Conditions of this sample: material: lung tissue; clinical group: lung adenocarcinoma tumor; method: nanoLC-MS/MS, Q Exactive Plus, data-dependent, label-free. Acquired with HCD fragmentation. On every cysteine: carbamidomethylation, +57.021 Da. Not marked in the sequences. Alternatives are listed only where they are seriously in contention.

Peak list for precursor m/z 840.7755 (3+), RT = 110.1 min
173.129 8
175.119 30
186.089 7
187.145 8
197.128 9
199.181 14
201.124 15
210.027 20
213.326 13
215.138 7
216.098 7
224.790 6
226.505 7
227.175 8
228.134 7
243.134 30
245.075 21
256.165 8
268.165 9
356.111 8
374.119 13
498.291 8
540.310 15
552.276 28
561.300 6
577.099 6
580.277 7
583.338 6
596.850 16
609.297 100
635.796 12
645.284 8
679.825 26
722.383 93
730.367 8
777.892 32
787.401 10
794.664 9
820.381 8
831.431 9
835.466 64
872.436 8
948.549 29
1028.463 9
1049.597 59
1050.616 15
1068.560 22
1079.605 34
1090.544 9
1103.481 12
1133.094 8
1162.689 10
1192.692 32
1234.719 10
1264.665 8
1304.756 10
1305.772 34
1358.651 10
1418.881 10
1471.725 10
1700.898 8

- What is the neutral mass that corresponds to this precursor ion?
  Subtract 1.00728 from the m/z and multiply the result by 3: 2519.305 Da.

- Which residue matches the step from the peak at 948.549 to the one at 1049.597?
  Delta = 101.048; match: threonine (T) (residue mass 101.048).

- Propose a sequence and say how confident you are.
  EDEISDSKAQLAAITLIIGTFER
How sure: 0.99
Other contenders: n/a

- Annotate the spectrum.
  173.129 = internal IS-CO | 175.119 = y1 | 187.145 = internal IT-CO | 197.128 = internal IT-H2O | 199.181 = internal LI-CO | 201.124 = internal IS | 215.138 = internal IT | 227.175 = internal LI | 243.134 = internal EI | 245.075 = b2 | 256.165 = internal LAA | 356.111 = b3-H2O | 374.119 = b3 | 552.276 = y4 | 609.297 = y5 | 635.796 = b12-NH3++ | 679.825 = b13++ | 722.383 = y6 | 777.892 = b15-H2O++ | 835.466 = y7 | 948.549 = y8 | 1049.597 = y9 | 1103.481 = b10 | 1162.689 = y10 | 1304.756 = y12 | 1358.651 = b13 | 1471.725 = b14

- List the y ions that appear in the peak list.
  y1, y4, y5, y6, y7, y8, y9, y10 and y12.

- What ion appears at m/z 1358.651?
  The ion b13 gives the peak at m/z 1358.651; it corresponds to the first 13 residues (EDEISDSKAQLAA), charge 1+.